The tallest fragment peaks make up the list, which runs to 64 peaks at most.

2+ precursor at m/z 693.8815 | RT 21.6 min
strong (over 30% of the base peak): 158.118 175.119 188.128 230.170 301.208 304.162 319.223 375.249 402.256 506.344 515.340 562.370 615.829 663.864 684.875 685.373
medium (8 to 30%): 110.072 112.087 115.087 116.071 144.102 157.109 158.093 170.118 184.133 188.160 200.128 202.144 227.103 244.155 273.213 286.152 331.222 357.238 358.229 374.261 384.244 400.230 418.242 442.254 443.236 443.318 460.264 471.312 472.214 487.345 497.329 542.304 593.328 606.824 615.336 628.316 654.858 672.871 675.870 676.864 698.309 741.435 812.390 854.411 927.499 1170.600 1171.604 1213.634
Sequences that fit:
#1 [TMT6plex]-ATLPEADRER	confident, 99%
PTMs: a TMT 6/10/11-plex tag on the N-terminus
Molecular formula: C55[13C]4H100N17[15N]O20
Precursor error: +1.3 ppm
Cleavages seen: 7 of 9
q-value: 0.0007
From protein: Alpha-actinin-3 (Actn3, O88990)
Location: 569-578
Observed mass: 1385.748 Da
Annotation:
- 112.087: imm R-NH3
- 157.109: y(1)-H2O
- 158.093: y(1)-NH3
- 175.119: y(1)
- 227.103: internal PE
- 230.170: whole tag
- 273.213: a(1)
- 286.152: y(2)-H2O
- 301.208: b(1)
- 304.162: y(2)
- 374.261: a(2)
- 384.244: b(2)-H2O
- 402.256: b(2)
- 442.254: y(3)-H2O
- 443.236: y(3)-NH3
- 460.264: y(3)
- 472.214: internal EADR
- 487.345: a(3)
- 497.329: b(3)-H2O
- 515.340: b(3)
- 542.304: b(8)(2+)
- 606.824: b(9)(2+)
- 628.316: y(5)-H2O
- 684.875: prec-H2O(2+)
- 685.373: prec-NH3(2+)
- 698.309: internal PEADRE
- 741.435: b(5)
- 854.411: y(7)-H2O
- 927.499: b(7)

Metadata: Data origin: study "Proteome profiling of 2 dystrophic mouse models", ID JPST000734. The biological source of the sample is Mus musculus. Sample conditions: strain: C57BL/6 background; material: tibialis anterior muscle; health: mixed: healthy and Duchenne muscular dystrophy models; time: 16 weeks of age; multiplexed genotypes: wild type, mdx, mdx52 (3 mice each); fraction: IEF fraction 63. Protein cleavage by trypsin. Which instrument and fragmentation? Q Exactive and HCD.